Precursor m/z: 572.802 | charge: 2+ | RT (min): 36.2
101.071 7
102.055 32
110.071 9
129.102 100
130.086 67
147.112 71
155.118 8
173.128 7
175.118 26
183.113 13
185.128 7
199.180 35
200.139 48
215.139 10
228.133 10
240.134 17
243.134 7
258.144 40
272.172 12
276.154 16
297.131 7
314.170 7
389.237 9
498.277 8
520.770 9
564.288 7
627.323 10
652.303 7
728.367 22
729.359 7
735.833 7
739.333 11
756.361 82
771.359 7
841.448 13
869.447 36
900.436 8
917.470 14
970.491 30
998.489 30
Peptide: NLNREELEK (confident, 99%)
Modifications: none | Bonds covered: 6 of 8 | Neutral mass: 1143.589 Da
Peak identities: y1 (147.112) | y2 (276.154) | y3 (389.237) | y7 (917.470) | b2 (228.133) | b4 (498.277) | b5 (627.323) | b6 (756.361) | b7 (869.447) | b8 (998.489) | y1-H2O (129.102) | y1-NH3 (130.086) | y2-H2O (258.144) | y7-NH3 (900.436) | b6-NH3 (739.333) | a2 (200.139) | a6 (728.367) | a7 (841.448) | a8 (970.491) | precursor-NH3++ (564.288) | int EL-CO (215.139) | int EL (243.134) | imm(E) (102.055)

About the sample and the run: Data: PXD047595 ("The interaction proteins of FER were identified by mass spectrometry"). Biological source: Arabidopsis thaliana. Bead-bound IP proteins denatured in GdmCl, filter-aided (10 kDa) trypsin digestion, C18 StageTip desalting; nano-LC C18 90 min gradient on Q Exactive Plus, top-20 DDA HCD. The protease here was trypsin. Recorded with HCD fragmentation (instrument: Q Exactive Plus).